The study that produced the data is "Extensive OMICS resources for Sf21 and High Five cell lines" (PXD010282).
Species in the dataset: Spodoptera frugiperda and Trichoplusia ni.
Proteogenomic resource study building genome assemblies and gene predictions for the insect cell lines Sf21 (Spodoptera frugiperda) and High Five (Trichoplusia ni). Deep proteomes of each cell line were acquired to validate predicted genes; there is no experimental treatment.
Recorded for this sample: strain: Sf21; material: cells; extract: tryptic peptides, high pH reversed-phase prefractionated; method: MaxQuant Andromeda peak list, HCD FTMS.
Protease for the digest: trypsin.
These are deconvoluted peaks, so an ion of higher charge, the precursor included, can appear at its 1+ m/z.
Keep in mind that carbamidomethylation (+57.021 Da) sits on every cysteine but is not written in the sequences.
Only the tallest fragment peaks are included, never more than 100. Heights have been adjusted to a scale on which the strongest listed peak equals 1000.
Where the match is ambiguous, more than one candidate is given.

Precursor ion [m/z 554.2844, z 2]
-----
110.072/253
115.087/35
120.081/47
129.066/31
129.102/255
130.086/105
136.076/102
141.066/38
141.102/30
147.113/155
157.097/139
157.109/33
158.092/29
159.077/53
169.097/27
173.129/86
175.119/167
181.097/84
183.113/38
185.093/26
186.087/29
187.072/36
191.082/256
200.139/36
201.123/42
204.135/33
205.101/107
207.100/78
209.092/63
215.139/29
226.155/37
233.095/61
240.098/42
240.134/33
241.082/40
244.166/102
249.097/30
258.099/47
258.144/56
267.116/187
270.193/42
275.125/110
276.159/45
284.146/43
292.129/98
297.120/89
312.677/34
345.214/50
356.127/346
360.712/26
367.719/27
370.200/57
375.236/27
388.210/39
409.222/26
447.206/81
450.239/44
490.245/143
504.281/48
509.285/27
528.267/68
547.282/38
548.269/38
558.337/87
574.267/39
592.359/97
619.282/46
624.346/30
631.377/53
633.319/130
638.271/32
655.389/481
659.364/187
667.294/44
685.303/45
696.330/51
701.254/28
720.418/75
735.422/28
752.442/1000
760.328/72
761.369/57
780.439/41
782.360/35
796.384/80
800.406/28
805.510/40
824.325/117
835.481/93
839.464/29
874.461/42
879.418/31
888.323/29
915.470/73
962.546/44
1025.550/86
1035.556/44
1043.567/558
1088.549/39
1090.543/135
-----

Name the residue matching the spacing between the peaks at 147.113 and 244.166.
Subtraction gives 97.053, which matches the residue mass of proline (P) (97.053).

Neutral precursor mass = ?
Applying (m/z − 1.00728) × 2 yields 1106.554 Da.

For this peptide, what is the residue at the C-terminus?
Lysine, K.

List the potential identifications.
(pyro)-QPM(ox)PPGTRPK
Assignment confidence: confident
Runners-up: none close

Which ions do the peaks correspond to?
129.102 = y1-H2O; 130.086 = y1-NH3; 147.113 = y1; 181.097 = a2; 191.082 = b2-H2O; 209.092 = b2; 226.155 = y2-H2O; 244.166 = y2; 292.129 = b3-CH4SO; 356.127 = b3; 367.719 = y7-H2O++; 450.239 = y8++; 509.285 = internal PPGTR; 558.337 = y5; 655.389 = y6; 735.422 = y7-NH3; 752.442 = y7; 800.406 = b8-CH4SO; 835.481 = y8-CH4SO

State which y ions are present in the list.
y1, y2, y5, y6, y7 and y8.

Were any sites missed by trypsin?
Missed cleavages: none.

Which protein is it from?
Scaffold attachment factor B1 isoform X1 (LOC118278276, A0A9R0DHD2, Spodoptera frugiperda), residues 642 to 651 (not unique: other genes encoding it, 2).